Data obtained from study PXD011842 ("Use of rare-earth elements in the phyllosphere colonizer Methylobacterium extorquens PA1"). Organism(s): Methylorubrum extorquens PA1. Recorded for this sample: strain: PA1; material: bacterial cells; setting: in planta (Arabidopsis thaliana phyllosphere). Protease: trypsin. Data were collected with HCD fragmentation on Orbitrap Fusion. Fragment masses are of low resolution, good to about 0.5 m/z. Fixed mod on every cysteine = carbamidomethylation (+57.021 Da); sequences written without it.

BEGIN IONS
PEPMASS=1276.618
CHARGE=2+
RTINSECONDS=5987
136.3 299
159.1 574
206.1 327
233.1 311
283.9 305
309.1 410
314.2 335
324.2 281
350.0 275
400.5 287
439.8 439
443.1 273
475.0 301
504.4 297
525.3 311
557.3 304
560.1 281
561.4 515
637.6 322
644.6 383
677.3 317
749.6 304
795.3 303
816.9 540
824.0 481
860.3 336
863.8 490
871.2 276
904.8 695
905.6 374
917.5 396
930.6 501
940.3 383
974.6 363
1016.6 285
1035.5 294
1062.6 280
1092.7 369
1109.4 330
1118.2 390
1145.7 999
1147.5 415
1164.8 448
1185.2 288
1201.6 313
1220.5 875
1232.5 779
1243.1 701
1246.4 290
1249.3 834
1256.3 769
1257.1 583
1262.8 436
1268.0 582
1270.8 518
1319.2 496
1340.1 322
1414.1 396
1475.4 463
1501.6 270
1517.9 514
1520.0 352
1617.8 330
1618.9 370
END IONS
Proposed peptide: VTDYWAADLPVMVGQNNFDQLR [60%]
Assignments: [(1268.0, "precursor-18^2+"), (159.1, "immonium W"), (1517.9, "y13"), (136.3, "immonium Y"), (1035.5, "b9"), (1016.6, "y8-18")]